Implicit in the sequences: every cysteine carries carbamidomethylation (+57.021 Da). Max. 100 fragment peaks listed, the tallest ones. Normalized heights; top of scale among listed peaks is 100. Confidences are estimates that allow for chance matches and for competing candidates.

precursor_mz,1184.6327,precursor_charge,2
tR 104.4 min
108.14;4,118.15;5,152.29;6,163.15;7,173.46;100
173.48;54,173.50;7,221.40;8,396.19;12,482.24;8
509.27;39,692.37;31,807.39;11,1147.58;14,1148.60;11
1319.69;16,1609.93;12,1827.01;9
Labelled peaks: {"y4": 482.24, "y6": 692.37, "y7": 807.39, "y13": 1319.69, "b4": 396.19, "b5": 509.27}
Match: [-17.0265]-QGLNLLDAQLATGGIIDPIGSYR
Estimated confidence: 90%
Modified residues: cyclisation to pyroglutamate on the N-terminus
Formula: C105H170N28O34
Calculated monoisotopic mass: 2367.2434 Da
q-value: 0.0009
Protein: Epiplakin-like protein (ROHU_003980, A0A498NQT4)
Observed mass: 2367.251 Da
Order taken from the database: Q1-N4, L6-L10, A11-I16, P18-I19, G20-R23

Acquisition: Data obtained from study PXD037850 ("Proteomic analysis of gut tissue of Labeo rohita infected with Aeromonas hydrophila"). Biological source: Labeo rohita. Sample conditions: material: intestine tissue; treatment: vehicle (PBS injection); time: 48 hours post infection. The peptides come from proteins digested with trypsin. Fragmentation: HCD; instrument: Orbitrap Fusion.